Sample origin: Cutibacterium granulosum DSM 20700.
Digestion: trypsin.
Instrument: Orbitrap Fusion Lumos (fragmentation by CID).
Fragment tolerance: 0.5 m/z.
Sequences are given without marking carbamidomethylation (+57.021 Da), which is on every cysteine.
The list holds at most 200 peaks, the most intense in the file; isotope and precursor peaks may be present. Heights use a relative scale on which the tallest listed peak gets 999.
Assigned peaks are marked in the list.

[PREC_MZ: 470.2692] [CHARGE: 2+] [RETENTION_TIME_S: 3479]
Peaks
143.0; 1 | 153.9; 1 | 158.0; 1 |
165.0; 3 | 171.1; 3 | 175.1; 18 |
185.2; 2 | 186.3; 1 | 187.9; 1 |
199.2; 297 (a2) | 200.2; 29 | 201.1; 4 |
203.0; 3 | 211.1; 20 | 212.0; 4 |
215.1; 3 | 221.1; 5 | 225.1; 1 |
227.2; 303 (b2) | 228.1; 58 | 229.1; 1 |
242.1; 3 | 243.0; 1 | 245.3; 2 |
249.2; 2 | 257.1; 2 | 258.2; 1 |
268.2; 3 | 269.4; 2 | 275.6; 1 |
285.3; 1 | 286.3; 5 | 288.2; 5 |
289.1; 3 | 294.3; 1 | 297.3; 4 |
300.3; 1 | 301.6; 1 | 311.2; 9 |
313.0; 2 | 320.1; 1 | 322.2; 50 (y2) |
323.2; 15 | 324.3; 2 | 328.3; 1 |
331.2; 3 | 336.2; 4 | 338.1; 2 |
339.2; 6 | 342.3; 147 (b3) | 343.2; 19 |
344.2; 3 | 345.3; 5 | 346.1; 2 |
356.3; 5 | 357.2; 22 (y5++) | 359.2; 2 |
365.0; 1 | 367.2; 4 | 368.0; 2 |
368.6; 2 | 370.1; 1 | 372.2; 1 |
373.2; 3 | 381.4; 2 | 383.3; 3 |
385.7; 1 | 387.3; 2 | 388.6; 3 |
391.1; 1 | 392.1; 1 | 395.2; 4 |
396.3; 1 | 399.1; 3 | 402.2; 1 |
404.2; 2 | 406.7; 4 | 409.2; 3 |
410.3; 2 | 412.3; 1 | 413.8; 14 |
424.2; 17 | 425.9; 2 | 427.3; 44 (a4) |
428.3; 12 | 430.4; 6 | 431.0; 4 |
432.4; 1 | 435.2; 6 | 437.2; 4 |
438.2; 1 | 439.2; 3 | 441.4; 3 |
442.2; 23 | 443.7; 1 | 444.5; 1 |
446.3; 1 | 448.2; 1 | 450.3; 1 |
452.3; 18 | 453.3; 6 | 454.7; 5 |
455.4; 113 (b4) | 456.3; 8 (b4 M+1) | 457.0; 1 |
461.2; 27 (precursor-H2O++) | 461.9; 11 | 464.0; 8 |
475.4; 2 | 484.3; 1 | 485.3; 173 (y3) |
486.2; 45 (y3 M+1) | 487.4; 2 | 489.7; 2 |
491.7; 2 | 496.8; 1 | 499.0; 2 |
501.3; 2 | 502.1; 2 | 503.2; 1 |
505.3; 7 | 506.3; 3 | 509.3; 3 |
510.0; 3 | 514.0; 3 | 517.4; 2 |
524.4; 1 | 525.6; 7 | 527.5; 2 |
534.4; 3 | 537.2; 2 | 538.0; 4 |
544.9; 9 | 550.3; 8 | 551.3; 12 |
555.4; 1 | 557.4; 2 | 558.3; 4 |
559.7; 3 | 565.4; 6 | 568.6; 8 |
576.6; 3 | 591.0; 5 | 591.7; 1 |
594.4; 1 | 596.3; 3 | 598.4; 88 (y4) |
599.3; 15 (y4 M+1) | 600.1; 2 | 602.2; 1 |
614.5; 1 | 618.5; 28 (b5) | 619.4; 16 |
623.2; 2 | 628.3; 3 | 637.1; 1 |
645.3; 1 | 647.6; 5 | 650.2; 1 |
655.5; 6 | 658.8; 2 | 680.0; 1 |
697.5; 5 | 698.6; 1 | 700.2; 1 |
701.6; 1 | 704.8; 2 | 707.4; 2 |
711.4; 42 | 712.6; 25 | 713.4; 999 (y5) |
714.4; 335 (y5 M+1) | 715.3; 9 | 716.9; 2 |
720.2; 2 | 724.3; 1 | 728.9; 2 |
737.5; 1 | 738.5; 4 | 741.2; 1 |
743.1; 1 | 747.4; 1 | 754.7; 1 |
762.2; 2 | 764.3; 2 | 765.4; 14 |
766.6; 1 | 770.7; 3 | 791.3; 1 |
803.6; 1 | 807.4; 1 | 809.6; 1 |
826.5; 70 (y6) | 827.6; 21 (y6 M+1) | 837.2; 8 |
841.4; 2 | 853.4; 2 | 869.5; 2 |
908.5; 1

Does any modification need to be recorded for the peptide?
No, none.

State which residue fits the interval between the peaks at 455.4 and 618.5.
Gap of 163.1 observed, consistent with residue mass 163.1 for tyrosine (Y).

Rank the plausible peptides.
#1 ILDLYFR, 0.99

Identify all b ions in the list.
b2, b3, b4 and b5.

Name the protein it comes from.
Alpha-1,4 glucan phosphorylase (H641_04758, U1FCT3), residues 534 to 540 (shared; other genes: 1).